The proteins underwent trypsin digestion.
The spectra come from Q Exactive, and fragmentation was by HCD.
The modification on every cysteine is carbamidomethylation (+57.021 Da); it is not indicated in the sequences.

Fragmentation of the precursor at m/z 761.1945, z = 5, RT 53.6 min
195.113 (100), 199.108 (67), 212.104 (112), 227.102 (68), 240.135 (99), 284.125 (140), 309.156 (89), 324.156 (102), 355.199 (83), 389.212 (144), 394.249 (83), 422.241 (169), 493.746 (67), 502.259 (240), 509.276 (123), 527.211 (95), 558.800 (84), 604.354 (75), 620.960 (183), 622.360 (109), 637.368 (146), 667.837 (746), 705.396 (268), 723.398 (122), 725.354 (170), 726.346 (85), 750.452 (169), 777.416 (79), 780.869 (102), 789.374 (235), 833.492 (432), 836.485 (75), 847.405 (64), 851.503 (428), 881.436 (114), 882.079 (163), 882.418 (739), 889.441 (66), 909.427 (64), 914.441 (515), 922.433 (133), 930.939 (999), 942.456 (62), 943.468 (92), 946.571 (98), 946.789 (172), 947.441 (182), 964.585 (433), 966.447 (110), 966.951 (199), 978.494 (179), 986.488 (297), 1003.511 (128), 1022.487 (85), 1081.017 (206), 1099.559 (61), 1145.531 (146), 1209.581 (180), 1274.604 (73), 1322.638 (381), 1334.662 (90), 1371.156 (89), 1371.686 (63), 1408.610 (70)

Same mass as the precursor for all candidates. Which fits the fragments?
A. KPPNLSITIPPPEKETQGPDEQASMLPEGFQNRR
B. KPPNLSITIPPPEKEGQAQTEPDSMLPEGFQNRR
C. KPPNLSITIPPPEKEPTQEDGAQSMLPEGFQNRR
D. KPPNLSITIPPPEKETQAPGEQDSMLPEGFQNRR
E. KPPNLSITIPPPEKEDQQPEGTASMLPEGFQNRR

The answer is D, KPPNLSITIPPPEKETQAPGEQDSMLPEGFQNRR.

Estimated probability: 99%
Assigned peaks:
m/z 195.113: internal PP
m/z 199.108: internal PE-28
m/z 212.104: internal PN
m/z 227.102: internal PE
m/z 284.125: internal PGE
m/z 309.156: internal PPN
m/z 324.156: internal PPE
m/z 355.199: internal PEK
m/z 389.212: y6^2+
m/z 422.241: internal PPNL
m/z 493.746: y8-17^2+
m/z 502.259: y8^2+
m/z 509.276: internal PPNLS
m/z 527.211: internal PGEQD
m/z 558.800: y9^2+
m/z 620.960: y16^3+
m/z 622.360: internal PPNLSI
m/z 637.368: b6
m/z 667.837: y11^2+
m/z 725.354: y12^2+
m/z 750.452: b7
m/z 777.416: y6
m/z 780.869: y13-17^2+
m/z 789.374: y13^2+
m/z 833.492: b8-18
m/z 851.503: b8
m/z 882.079: y23^3+
m/z 882.418: y15^2+
m/z 914.441: y24^3+
m/z 922.433: y16-17^2+
m/z 930.939: y16^2+
m/z 946.571: b9-18
m/z 946.789: y25^3+
m/z 964.585: b9
m/z 986.488: y8-17
m/z 1003.511: y8
m/z 1081.017: y19^2+
m/z 1099.559: y9-17
m/z 1145.531: y20^2+
m/z 1209.581: y21^2+
m/z 1322.638: y23^2+
m/z 1334.662: y11
m/z 1371.156: y24^2+